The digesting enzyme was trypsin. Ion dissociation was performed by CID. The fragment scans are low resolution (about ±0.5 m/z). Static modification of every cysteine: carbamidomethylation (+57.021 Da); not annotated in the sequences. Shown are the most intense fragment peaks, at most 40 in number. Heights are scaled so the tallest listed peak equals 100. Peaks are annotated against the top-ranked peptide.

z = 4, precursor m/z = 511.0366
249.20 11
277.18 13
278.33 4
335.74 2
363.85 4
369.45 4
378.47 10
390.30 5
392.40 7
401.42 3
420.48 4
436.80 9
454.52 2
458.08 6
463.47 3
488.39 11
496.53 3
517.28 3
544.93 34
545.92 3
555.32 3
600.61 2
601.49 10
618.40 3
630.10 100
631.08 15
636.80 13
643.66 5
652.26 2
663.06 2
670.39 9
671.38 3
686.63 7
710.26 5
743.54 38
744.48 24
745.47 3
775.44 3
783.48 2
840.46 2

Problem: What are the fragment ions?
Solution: y(3) +DKK = 390.30, y(5) +PM = 618.40, y(8)²⁺ +EEV = 488.39, y(9)²⁺ +L = 544.93, y(10)²⁺ +L = 601.49, y(11)²⁺ +G = 630.10, y(12)²⁺ +L = 686.63, y(13)²⁺ +D = 743.54, b(5) = 555.32, b(6) +D = 670.39, b(6)²⁺ = 335.74, b(7) +L = 783.48, b(8) +G = 840.46, b(12)²⁺ = 663.06, b(6)+i = 671.38

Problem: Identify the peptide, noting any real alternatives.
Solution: LKAIEDLGLLEEVPMDKK
Chance of being right: 99%

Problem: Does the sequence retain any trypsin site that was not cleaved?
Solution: 2 found, after K2 and K17.